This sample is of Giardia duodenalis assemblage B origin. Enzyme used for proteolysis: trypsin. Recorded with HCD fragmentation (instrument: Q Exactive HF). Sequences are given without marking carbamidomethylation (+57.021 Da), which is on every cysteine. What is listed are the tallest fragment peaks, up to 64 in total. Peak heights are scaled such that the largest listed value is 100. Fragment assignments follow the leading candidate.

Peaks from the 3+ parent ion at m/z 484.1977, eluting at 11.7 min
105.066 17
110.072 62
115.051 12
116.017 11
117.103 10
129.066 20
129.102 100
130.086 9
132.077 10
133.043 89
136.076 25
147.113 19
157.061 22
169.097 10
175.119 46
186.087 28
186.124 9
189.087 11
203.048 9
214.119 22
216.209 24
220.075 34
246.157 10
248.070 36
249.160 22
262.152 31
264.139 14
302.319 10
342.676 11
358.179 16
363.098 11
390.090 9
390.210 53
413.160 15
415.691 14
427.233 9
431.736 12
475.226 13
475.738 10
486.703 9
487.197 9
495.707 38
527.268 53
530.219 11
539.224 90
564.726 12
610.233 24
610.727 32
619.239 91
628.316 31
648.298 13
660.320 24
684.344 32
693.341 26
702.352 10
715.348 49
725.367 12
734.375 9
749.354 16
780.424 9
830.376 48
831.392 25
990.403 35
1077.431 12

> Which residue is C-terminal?
R (arginine).

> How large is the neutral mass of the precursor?
1449.571 Da, which is the difference m/z − 1.00728 multiplied by 3.

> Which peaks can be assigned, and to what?
- 110.072: imm H
- 115.051: b2
- 133.043: imm C(cam)
- 175.119: y1
- 186.124: a3
- 189.087: internal-ST
- 214.119: b3
- 220.075: internal-CS-CO
- 248.070: internal-CS
- 262.152: y2
- 264.139: y4++
- 358.179: y6++
- 363.098: internal-SCD
- 390.210: y3
- 413.160: y10+++
- 415.691: y7++
- 486.703: y8-H2O++
- 487.197: y8-NH3++
- 495.707: y8++
- 527.268: y4
- 530.219: y9-H2O++
- 539.224: y9++
- 610.233: y10-H2O++
- 610.727: y10-NH3++
- 619.239: y10++
- 628.316: y5
- 715.348: y6
- 830.376: y7
- 990.403: y8
- 1077.431: y9

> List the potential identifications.
GGVCSCDSTHQSR [0.99]